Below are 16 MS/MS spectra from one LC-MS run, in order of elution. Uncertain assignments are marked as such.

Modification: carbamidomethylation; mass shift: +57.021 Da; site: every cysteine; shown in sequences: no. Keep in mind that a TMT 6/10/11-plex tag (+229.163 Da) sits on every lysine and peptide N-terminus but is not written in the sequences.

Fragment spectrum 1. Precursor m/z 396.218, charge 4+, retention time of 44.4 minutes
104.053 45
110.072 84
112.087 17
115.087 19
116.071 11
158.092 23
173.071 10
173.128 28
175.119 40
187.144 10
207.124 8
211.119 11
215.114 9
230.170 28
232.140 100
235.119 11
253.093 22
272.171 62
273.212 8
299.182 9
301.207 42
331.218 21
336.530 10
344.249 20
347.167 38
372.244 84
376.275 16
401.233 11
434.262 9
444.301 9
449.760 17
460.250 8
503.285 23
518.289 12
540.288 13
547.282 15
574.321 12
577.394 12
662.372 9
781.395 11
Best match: AAMAARPHSIDGR (confident, 99%)
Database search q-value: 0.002 | Neutral mass: 1580.843 Da | Residues whose order the peaks leave open: A5-R6
Fragment annotation: 232.140 y2 | 110.072 imm H | 372.244 b2 | 104.053 imm M | 301.207 b1 | 175.119 y1 | 347.167 y3 | 230.170 tag ion | 158.092 y1-NH3 | 503.285 b3 | 344.249 a2 | 449.760 b7++ | 112.087 imm R-NH3 | 547.282 y5 | 540.288 y10++ | 518.289 b8++ | 574.321 b4 | 401.233 b6++ | 781.395 y7 | 235.119 int PH | 215.114 y2-NH3 | 299.182 int AAR | 273.212 a1 | 207.124 int PH-CO | 460.250 y4

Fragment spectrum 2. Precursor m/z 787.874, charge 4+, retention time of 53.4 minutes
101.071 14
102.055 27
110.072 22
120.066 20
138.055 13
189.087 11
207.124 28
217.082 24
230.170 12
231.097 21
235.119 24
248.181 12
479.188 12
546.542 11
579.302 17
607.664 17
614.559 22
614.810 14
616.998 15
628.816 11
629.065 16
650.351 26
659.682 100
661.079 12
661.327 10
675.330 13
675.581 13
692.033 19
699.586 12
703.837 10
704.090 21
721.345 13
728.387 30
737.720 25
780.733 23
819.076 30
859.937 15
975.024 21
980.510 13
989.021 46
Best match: no peptide assigned
Neutral mass: 3147.467 Da

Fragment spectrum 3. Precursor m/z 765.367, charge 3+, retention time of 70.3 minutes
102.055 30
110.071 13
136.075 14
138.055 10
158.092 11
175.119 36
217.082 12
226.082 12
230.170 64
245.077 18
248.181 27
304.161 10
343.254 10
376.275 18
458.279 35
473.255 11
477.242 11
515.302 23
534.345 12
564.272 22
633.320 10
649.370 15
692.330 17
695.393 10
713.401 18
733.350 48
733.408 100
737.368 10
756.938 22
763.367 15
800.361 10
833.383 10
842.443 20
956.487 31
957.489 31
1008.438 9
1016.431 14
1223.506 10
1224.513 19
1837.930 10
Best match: LDGPTENISEDEAQSSSQR as its M+2 isotope (confident, 99%)
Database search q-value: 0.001 | Neutral mass: 2293.079 Da (M+2 peak) | Residues whose order the peaks leave open: P4-T5, S9-E12, S16-Q18
Fragment annotation: 230.170 tag ion | 175.119 y1 | 458.279 b2 | 957.489 b7 13C | 956.487 b7 | 102.055 imm E | 515.302 b3 | 564.272 y5 | 842.443 b6 | 1224.513 y11 13C | 713.401 b5 | 692.330 y6 | 763.367 y7 | 477.242 y4 | 158.092 y1-NH3 | 1223.506 y11 | 695.393 b5-H2O | 343.254 b1

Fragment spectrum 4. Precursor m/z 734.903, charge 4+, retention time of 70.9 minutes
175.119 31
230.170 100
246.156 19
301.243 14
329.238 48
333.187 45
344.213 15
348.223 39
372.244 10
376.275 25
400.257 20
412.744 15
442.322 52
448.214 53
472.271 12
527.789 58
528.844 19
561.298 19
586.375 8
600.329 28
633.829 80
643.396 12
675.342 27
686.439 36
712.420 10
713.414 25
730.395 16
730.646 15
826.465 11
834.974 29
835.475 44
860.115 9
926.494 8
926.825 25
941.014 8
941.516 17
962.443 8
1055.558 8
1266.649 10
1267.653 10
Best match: NQQLINQQKDPDTEEYRK as its M+2 isotope (probable, 95%)
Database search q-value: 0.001 | Neutral mass: 2935.583 Da (M+2 peak) | Residues whose order the peaks leave open: I5-D10, P11-D12, T13-E14, Y16-R17
Fragment annotation: 230.170 tag ion | 633.829 y8++ | 527.789 y6++ | 835.475 b10++ 13C | 348.223 y3++ | 834.974 b10++ | 600.329 b3 | 713.414 b4 | 376.275 y1 | 941.516 b12++ 13C | 344.213 b1 | 412.744 y4++ | 472.271 b2 | 826.465 b10-NH3++ | 1267.653 y8 13C | 1266.649 y8 | 941.014 b12++

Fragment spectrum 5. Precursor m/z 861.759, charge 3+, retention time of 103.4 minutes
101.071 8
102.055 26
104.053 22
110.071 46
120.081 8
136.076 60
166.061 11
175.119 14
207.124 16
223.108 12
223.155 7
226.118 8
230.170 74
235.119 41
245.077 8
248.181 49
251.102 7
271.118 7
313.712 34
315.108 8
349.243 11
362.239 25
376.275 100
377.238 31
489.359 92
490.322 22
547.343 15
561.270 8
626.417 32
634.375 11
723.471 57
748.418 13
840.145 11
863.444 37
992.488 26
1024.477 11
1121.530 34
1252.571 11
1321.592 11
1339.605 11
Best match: FLGSNDEEMSYENNPHIK as its M+1 isotope (confident, 98%)
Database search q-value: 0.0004 | Neutral mass: 2582.255 Da (M+1 peak) | Residues whose order the peaks leave open: Y11-N14
Fragment annotation: 376.275 y1 | 489.359 y2 | 230.170 tag ion | 136.076 imm Y | 723.471 y4 | 110.071 imm H | 235.119 int PH | 863.444 b6 | 1121.530 b8 | 313.712 y3++ | 626.417 y3 | 377.238 b1 | 992.488 b7 | 102.055 imm E | 362.239 y4++ | 104.053 imm M | 490.322 b2 | 207.124 int PH-CO | 547.343 b3 | 748.418 b5 | 223.108 int SY-CO | 1252.571 b9 | 1321.592 b10-H2O | 349.243 a1 | 634.375 b4 | 1339.605 b10 | 120.081 imm F | 245.077 int DE | 251.102 int SY

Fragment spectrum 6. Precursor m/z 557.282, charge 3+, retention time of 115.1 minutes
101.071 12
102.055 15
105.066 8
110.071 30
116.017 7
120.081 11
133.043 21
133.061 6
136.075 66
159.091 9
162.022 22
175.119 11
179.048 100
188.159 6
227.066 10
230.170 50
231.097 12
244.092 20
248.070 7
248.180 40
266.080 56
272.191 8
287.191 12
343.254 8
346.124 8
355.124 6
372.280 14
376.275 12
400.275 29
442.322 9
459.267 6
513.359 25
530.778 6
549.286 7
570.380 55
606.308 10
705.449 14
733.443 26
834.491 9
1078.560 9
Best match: GILGYTEDQVVSC (confident, 99%)
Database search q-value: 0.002 | Neutral mass: 1668.824 Da | Residues whose order the peaks leave open: E7-D8, Q9-V11
Fragment annotation: 179.048 y1 | 136.075 imm Y | 266.080 y2 | 570.380 b4 | 230.170 tag ion | 400.275 b2 | 733.443 b5 | 513.359 b3 | 133.043 imm C(cam) | 244.092 int DQ | 102.055 imm E | 705.449 a5 | 372.280 a2 | 287.191 b1 | 231.097 int TE | 101.071 imm Q | 1078.560 b8 | 834.491 b6 | 346.124 int TED | 248.070 y2-H2O

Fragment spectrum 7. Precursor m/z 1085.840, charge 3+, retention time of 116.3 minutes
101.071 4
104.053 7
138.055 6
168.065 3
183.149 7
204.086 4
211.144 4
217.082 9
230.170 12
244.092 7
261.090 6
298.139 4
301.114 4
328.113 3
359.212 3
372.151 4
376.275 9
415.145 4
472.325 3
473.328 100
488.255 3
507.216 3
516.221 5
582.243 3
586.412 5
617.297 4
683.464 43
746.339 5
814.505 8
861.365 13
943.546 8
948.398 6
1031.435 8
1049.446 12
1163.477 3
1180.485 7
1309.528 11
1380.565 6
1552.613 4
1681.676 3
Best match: EEEEDSTMEAGDQVSEDTVEMPLPK as its M+2 isotope (confident, 98%)
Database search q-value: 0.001 | Neutral mass: 3254.498 Da (M+2 peak) | Residues whose order the peaks leave open: G11-D12, Q13-V19
Fragment annotation: 473.328 y2 | 683.464 y4 | 861.365 b5 | 230.170 tag ion | 1049.446 b7 | 1309.528 b9 | 217.082 int SE | 376.275 y1 | 943.546 y6 | 814.505 y5 | 1031.435 b7-H2O | 104.053 imm M | 1180.485 b8 | 244.092 int DQ | 183.149 int PL-CO | 948.398 b6 | 261.090 int ME | 1380.565 b10 | 746.339 b4 | 586.412 y3 | 301.114 int GDQ | 1552.613 b12 | 617.297 b3 | 372.151 int AGDQ | 211.144 int PL | 101.071 imm Q | 359.212 b1 | 488.255 b2

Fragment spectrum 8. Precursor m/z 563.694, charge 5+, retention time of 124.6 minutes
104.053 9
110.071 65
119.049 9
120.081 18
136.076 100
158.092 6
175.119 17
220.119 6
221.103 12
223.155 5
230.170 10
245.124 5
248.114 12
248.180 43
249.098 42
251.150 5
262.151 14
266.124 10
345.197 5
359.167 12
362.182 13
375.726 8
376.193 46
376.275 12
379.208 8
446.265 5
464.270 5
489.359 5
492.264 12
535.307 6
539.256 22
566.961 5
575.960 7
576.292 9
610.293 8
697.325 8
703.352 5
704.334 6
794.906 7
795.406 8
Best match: QHILNDMNPSNLHLFISAYNSR as its M+1 isotope (probable, 85%); or something unlisted (unlikely, 15%)
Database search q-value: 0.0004 | Neutral mass: 2813.434 Da (M+1 peak) | Residues whose order the peaks leave open: Q1-I16
Fragment annotation: 136.076 imm Y | 110.071 imm H | 376.193 y3 | 539.256 y4 | 120.081 imm F | 175.119 y1 | 262.151 y2 | 359.167 y3-NH3 | 230.170 tag ion | 104.053 imm M | 795.406 b12-NH3++ | 697.325 y6 | 610.293 y5 | 794.906 b12-H2O++ | 158.092 y1-NH3 | 251.150 int HI | 223.155 int HI-CO | 245.124 y2-NH3

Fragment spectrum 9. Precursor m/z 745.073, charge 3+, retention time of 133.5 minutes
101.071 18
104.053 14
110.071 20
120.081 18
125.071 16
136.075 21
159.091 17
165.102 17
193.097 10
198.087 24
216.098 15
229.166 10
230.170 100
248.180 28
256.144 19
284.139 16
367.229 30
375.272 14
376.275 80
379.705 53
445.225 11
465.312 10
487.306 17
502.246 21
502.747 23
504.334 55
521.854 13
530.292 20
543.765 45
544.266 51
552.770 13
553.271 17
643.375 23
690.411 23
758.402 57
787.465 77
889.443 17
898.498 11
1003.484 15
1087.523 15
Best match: HYLDMNTVLQPWQK as its M+2 isotope (confident, 99%)
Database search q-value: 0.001 | Neutral mass: 2232.197 Da (M+2 peak) | Residues whose order the peaks leave open: V8-Q10
Fragment annotation: 230.170 tag ion | 376.275 y1 | 787.465 y4 | 758.402 b4 | 504.334 y2 | 379.705 b4++ | 544.266 b7-H2O++ 13C | 543.765 b7-H2O++ | 367.229 b1 | 198.087 int NT-H2O | 643.375 b3 | 690.411 y3 | 502.747 b6++ 13C | 502.246 b6++ | 136.075 imm Y | 110.071 imm H | 530.292 b2 | 256.144 int PW-CO | 101.071 imm Q | 889.443 b5 | 553.271 b7++ 13C | 159.091 imm W | 487.306 y2-NH3 | 284.139 int PW | 1003.484 b6 | 216.098 int NT | 104.053 imm M | 552.770 b7++ | 445.225 b5++ | 898.498 y5-NH3

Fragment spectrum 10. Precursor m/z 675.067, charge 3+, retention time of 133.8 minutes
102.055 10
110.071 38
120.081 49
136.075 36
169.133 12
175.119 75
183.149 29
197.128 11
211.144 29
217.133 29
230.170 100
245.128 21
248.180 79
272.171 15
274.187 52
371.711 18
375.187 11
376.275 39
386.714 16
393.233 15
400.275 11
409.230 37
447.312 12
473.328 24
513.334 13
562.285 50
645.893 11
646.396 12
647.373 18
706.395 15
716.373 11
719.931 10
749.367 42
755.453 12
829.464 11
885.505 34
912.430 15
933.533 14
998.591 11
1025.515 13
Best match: YVVDKLNFAPLER as its M+1 isotope (possible, 50%); or something unlisted (possible, 50%)
Neutral mass: 2022.179 Da (M+1 peak)
Fragment annotation: 230.170 tag ion | 175.119 y1 | 120.081 imm F | 136.075 imm Y | 706.395 b4 | 393.233 b1 | 646.396 b7++ 13C | 645.893 b7++ | 102.055 imm E

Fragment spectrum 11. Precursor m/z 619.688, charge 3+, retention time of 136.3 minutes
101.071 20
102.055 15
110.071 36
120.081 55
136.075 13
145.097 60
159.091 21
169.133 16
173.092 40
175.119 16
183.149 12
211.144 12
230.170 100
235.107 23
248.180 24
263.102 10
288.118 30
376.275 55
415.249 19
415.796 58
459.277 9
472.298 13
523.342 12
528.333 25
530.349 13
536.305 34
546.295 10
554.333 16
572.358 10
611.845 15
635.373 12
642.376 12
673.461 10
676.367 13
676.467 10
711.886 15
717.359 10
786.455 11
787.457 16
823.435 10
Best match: no peptide assigned
Neutral mass: 1856.042 Da

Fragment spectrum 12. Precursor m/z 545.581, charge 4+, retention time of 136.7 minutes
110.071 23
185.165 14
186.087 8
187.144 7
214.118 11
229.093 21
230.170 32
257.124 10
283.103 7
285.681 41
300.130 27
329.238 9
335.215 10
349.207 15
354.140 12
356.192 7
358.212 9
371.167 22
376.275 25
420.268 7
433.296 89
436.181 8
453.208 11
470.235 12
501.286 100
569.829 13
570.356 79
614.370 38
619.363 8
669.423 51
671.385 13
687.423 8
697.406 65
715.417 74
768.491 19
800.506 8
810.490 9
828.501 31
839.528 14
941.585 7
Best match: VGDITILVNNAAVVHGK as its M+1 isotope (confident, 99%)
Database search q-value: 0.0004 | Neutral mass: 2178.295 Da (M+1 peak) | Residues whose order the peaks leave open: G2-D3, N9-A11
Fragment annotation: 501.286 b3 | 433.296 y2 | 570.356 y3 | 715.417 b5 | 697.406 b5-H2O | 669.423 y4 | 285.681 y3++ | 614.370 b4 | 230.170 tag ion | 828.501 b6 | 300.130 int NNA | 376.275 y1 | 110.071 imm H | 371.167 int NNAA | 229.093 int NN | 768.491 y5 | 839.528 y6 | 569.829 y9++ | 214.118 int VN | 335.215 y4++ | 257.124 int NAA | 329.238 b1 | 810.490 b6-H2O | 619.363 y10++ | 800.506 a6 | 687.423 a5 | 186.087 int NA | 356.192 int NAAV | 420.268 y6++ | 941.585 b7

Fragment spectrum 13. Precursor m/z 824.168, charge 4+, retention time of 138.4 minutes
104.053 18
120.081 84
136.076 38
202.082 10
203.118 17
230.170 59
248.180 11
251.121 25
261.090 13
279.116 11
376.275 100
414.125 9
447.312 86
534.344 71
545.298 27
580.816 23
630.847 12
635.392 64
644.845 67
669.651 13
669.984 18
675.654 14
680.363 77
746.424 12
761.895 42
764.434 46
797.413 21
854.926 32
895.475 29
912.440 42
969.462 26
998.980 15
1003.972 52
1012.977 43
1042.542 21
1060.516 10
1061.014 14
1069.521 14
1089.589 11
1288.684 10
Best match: RAVEFQEAQAYADDNSLLFMETSAK as its M+1 isotope (confident, 99%)
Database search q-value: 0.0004 | Neutral mass: 3292.643 Da (M+1 peak) | Residues whose order the peaks leave open: R1-E7
Fragment annotation: 376.275 y1 | 447.312 y2 | 120.081 imm F | 680.363 b10++ | 534.344 y3 | 644.845 b9++ | 635.392 y4 | 230.170 tag ion | 1003.972 b16-H2O++ | 764.434 y5 | 1012.977 b16++ | 761.895 b11++ | 912.440 b14++ | 136.076 imm Y | 854.926 b13++ | 895.475 y6 | 545.298 b7++ | 969.462 b15++ | 251.121 int FM-CO | 580.816 b8++ | 1042.542 y7 | 797.413 b12++ | 104.053 imm M | 1061.014 b17-NH3++ | 1069.521 b17++ | 261.090 int ME | 746.424 y5-H2O | 279.116 int FM | 1089.589 b7 | 1288.684 b9 | 1060.516 b17-H2O++ | 202.082 int NS

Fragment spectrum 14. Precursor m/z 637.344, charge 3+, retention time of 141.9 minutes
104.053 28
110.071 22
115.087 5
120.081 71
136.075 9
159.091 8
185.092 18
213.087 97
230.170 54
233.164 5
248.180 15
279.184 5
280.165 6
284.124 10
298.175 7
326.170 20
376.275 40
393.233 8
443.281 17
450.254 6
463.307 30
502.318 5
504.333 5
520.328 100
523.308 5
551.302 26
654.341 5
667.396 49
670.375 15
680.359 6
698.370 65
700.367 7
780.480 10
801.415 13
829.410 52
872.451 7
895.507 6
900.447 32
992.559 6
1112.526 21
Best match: YGTFMAP[Oxidation]DLFGSK as its M+2 isotope (probable, 90%)
Neutral mass: 1909.010 Da (M+2 peak) | Residues whose order the peaks leave open: none
Fragment annotation: 520.328 y3 | 120.081 imm F | 698.370 b4 | 230.170 tag ion | 829.410 b5 | 667.396 y4 | 376.275 y1 | 900.447 b6 | 463.307 y2 | 104.053 imm M | 551.302 b3 | 185.092 int AP[Oxidation] | 670.375 a4 | 801.415 a5 | 780.480 y5 | 136.075 imm Y | 393.233 b1 | 872.451 a6 | 895.507 y6 | 450.254 b2 | 680.359 b4-H2O | 502.318 y3-H2O | 523.308 a3

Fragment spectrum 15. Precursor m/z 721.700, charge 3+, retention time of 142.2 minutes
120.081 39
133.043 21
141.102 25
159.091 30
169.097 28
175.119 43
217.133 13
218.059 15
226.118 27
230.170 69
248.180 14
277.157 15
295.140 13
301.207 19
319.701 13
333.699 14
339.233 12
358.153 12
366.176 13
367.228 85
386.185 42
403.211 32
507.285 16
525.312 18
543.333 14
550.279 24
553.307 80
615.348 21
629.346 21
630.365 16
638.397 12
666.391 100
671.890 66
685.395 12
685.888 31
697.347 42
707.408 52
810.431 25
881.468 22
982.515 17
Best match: HWLPAGCETAIFFPMR as its M+1 isotope (confident, 99%)
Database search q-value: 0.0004 | Neutral mass: 2162.078 Da (M+1 peak) | Residues whose order the peaks leave open: P4-E8, P14-M15
Fragment annotation: 666.391 b3 | 367.228 b1 | 553.307 b2 | 230.170 tag ion | 175.119 y1 | 697.347 y5 | 386.185 y3-NH3 | 120.081 imm F | 403.211 y3 | 159.091 imm W | 169.097 int PA | 226.118 int PAG | 141.102 int PA-CO | 810.431 y6 | 550.279 y4 | 881.468 y7 | 133.043 imm C(cam) | 525.312 a2 | 982.515 y8 | 218.059 int GC | 277.157 b2++ | 333.699 b3++ | 339.233 a1 | 638.397 a3

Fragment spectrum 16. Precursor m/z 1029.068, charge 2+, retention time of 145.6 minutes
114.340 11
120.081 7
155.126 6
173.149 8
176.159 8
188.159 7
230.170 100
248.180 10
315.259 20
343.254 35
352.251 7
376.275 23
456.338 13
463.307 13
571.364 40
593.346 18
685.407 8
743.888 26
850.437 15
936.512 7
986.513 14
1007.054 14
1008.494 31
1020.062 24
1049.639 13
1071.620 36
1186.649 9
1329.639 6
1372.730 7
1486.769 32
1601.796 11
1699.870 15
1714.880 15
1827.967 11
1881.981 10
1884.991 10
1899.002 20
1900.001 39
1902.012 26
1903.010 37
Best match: LLDNWDTLASTLSK and a sodium ion in place of a proton (+21.982 Da), position not fixed by the fragments (probable, 90%)
Neutral mass: 2056.121 Da
Fragment annotation: 230.170 tag ion | 571.364 b3 | 343.254 b1 | 1486.769 y11 | 1008.494 b6 | 743.888 y11++ | 1020.062 precursor-H2O++ | 376.275 y1 | 315.259 a1 | 1714.880 y13 | 456.338 b2 | 463.307 y2 | 1049.639 y8 | 1601.796 y12 | 1186.649 y9 | 685.407 b4 | 1372.730 y10

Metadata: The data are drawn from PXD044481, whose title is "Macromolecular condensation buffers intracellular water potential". Species of origin: Mus musculus. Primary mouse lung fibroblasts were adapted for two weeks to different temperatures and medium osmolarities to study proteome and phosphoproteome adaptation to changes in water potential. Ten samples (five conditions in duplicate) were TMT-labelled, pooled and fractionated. The proteins were cleaved with trypsin. The mass spectrometer used was Q Exactive, with HCD as the fragmentation method.